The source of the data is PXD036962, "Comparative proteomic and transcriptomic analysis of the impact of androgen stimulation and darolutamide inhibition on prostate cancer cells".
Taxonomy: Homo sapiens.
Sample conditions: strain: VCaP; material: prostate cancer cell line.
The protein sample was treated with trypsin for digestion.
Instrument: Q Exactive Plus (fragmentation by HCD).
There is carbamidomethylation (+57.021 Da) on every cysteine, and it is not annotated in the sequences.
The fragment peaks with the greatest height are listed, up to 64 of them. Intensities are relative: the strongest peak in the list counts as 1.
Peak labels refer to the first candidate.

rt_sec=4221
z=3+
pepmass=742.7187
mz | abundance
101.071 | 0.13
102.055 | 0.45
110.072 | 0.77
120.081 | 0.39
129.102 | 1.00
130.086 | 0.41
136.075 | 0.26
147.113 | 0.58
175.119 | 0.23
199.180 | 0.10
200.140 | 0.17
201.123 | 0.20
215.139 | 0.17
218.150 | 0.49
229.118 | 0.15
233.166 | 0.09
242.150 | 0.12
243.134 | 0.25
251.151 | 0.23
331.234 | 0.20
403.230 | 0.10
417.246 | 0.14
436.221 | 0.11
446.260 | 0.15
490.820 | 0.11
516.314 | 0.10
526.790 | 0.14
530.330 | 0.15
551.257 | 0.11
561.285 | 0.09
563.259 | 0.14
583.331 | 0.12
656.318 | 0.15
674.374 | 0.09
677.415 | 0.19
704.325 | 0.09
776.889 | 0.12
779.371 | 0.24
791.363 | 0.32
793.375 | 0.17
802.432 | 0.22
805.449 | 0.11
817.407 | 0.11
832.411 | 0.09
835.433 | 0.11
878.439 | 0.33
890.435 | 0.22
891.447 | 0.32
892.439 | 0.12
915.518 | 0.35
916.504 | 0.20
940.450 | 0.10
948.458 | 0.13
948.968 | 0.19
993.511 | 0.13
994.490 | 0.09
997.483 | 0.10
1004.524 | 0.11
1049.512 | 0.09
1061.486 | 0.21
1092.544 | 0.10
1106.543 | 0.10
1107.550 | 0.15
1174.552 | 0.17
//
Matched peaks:
147.11 y1+
218.15 y2+
331.23 y3+
446.26 y4+
561.29 y5+
674.37 y6+
802.43 y7+
915.52 y8+
526.79 y9++
583.33 y10++
1049.51 y18++
200.14 b2+
704.33 b6+
817.41 b7+
1061.49 b9+
1174.55 b10+
656.32 b11++
776.89 b13++
948.46 b16++
129.10 y1-H2O+
130.09 y1-NH3+
201.12 y2-NH3+
997.48 b9-CH4SO+
101.07 imm. Q
102.06 imm. E
110.07 imm. H
948.97 b16++ 13C
Suggested sequence: KAM[+15.9949]EVEIEDLHLQIDDIAK [firm, 99%]
Molecular formula: C96H160N24O34S
Precursor error: +4.2 ppm
Matched intensity: 53%
Cleavages seen: 14 of 18
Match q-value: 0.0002
Protein: Unconventional myosin-XVIIIa (MYO18A, Q92614)
Taxon: Homo sapiens
Observed mass: 2225.134 Da
Order not shown by the fragments: M3-E6, E8-D9